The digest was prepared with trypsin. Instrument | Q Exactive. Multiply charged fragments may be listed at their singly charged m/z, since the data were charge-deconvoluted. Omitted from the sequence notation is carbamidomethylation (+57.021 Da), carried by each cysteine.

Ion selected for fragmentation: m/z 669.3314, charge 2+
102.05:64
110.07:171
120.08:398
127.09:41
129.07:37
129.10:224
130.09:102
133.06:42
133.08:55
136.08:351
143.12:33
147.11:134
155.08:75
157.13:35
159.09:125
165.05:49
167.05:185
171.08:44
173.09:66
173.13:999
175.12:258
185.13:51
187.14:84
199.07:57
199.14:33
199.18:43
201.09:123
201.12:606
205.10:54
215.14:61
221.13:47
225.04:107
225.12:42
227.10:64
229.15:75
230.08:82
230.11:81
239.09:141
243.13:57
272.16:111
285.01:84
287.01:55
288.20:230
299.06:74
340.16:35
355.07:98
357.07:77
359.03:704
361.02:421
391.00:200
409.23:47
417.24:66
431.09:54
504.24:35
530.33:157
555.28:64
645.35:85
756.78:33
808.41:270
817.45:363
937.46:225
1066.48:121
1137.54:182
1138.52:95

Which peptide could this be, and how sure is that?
{"SLAEEYDLELR": "99%"}

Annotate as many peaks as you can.
y_1 175.12 | y_2 288.20 | y_3 417.24 | y_4 530.33 | y_5 645.35 | y_6 808.41 | y_7 937.46 | y_9 1137.54 | b_2 201.12 | b_3 272.16 | a_2 173.13 | Imm-E 102.05 | Imm-Y 136.08

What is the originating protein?
mRNA cap guanine-N(7) methyltransferase (DASC09_031990, A0AAV5QMA8, Saccharomycopsis crataegensis), residues 483 to 493.